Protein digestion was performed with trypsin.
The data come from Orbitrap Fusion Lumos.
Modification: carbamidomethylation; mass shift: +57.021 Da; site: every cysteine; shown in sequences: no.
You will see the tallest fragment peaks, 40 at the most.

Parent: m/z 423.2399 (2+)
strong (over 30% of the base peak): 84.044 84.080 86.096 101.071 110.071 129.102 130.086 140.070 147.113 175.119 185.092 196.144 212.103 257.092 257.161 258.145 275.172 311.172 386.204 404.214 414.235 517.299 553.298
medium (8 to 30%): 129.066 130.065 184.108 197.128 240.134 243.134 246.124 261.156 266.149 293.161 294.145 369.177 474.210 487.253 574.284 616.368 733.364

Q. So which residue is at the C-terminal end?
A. The residue is lysine (K).

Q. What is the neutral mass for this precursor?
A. The value is 844.465 Da, the product of (m/z − 1.00728) and 2.

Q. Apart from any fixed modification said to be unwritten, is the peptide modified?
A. No, none.

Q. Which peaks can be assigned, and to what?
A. 84.044 [Imm-E-H2O], 84.080 [Imm-K-NH3], 86.096 [Imm-L/I], 101.071 [a1], 129.102 [y1-H2O], 130.086 [y1-NH3], 147.113 [y1], 212.103 [b2-H2O], 243.134 [internal LE], 257.161 [y2-H2O], 258.145 [y2-NH3], 275.172 [y2], 311.172 [b3-H2O], 386.204 [y3-H2O], 404.214 [y3], 414.235 [precursor-H2O^2], 517.299 [y4], 553.298 [b5-H2O], 616.368 [y5]

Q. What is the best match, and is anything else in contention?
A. QTVLEQK
Estimated confidence: 0.99

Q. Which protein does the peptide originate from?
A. ATP-dependent Clp protease ATP-binding subunit (CTI16_09790, A0A3R8G7R2), residues 474 to 480; the same sequence is also encoded elsewhere (other genes: 4).

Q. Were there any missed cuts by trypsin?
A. Zero.